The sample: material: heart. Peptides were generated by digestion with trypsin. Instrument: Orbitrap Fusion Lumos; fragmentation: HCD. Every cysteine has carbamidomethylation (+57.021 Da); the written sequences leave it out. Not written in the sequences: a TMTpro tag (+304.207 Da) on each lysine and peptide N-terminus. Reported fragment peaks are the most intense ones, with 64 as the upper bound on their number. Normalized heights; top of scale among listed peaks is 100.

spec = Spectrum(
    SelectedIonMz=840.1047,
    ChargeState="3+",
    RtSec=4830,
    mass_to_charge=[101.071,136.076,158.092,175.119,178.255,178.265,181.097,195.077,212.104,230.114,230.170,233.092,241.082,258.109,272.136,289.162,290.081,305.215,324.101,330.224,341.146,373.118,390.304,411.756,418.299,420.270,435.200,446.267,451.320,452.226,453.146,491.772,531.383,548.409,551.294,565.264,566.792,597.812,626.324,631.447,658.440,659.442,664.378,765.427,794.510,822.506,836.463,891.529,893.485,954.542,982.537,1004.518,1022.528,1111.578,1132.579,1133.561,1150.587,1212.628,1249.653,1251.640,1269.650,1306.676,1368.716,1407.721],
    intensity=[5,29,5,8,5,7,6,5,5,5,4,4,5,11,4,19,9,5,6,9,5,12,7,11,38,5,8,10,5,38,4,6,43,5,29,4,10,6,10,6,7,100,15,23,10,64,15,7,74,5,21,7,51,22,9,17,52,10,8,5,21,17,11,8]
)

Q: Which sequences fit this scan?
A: LLQYCETGVQEGATLVYGGR, firm, 99%

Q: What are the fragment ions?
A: 659.442 is b(3) | 893.485 is y(9) | 822.506 is b(4) | 1150.587 is y(11) | 1022.528 is y(10) | 531.383 is b(2) | 418.299 is b(1) | 452.226 is y(4) | 551.294 is y(5) | 136.076 is Imm-Y | 765.427 is y(7) | 1111.578 is b(6) | 982.537 is b(5) | 1269.650 is b(8) | 289.162 is y(3) | 1306.676 is y(13) | 1133.561 is y(11)-NH3 | 664.378 is y(6) | 836.463 is y(8) | 258.109 is QE internal | 1368.716 is b(9) | 1212.628 is b(7) | 794.510 is a(4) | 566.792 is y(11)-H2O²⁺ | 290.081 is CE internal | 1132.579 is y(11)-H2O | 1249.653 is y(12) | 1407.721 is y(14) | 175.119 is y(1) | 435.200 is y(4)-NH3 | 390.304 is a(1) | 1004.518 is y(10)-H2O | 324.101 is YC internal | 631.447 is a(3) | 101.071 is Imm-Q | 230.114 is GAT internal | 1251.640 is b(8)-H2O | 305.215 is tag ion | 212.104 is GAT-H2O internal | 954.542 is a(5) | 158.092 is y(1)-NH3 | 453.146 is YCE internal | 272.136 is y(3)-NH3

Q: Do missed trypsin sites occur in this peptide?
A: Missed cleavages: none.